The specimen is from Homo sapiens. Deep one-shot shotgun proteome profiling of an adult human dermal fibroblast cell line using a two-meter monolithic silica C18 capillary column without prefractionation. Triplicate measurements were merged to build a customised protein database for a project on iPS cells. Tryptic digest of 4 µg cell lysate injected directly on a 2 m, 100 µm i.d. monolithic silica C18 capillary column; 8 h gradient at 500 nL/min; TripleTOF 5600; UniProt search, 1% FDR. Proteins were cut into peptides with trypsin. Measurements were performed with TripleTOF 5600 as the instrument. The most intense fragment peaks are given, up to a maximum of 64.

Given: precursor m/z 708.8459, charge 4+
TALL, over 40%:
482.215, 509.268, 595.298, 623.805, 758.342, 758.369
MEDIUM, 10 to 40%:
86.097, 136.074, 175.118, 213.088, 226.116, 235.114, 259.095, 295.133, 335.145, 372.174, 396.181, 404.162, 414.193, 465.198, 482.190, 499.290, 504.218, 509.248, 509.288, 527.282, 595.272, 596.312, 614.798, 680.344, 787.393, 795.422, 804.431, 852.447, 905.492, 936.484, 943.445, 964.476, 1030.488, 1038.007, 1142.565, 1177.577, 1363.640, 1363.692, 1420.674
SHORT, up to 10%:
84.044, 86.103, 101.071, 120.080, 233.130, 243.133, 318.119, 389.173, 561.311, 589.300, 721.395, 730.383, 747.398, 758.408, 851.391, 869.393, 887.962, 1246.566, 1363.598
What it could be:
1) TPQSIPYQDLPHLVNADGQYLFC[+57.0215]R, probability 0.99
PTMs: carbamidomethylation on C23
Formula: C127H190N34O38S
Monoisotopic mass: 2831.3701 Da
Bond coverage: 13 of 23
Protein: Monoglyceride lipase (MGLL, Q99685)
Residues: 10-33
Organism: Homo sapiens
Order taken from the database: T1-S4, P6-Y7, Q8-D9, L10-V14, G18-Q19
Interpreted peaks: imm Q-NH3 (84.044); imm L/I (86.097); imm Q (101.071); imm F (120.080); imm Y (136.074); y1 (175.118); int. PQ (226.116); y2-NH3 (318.119); y2 (335.145); b4-H2O (396.181); b4 (414.193); y3-NH3 (465.198); y3 (482.215); a5 (499.290); b5-H2O (509.268); b5 (527.282); int. PHLVN (561.311); y4 (595.298); b12-H2O 2+ (680.344); y5 (758.369); b7 (787.393); b14 2+ (795.422); b15 2+ (852.447); y6-NH3 (869.393); b16 2+ (887.962); b17-H2O 2+ (936.484); y7 (943.445); b9 (1030.488); b19 2+ (1038.007)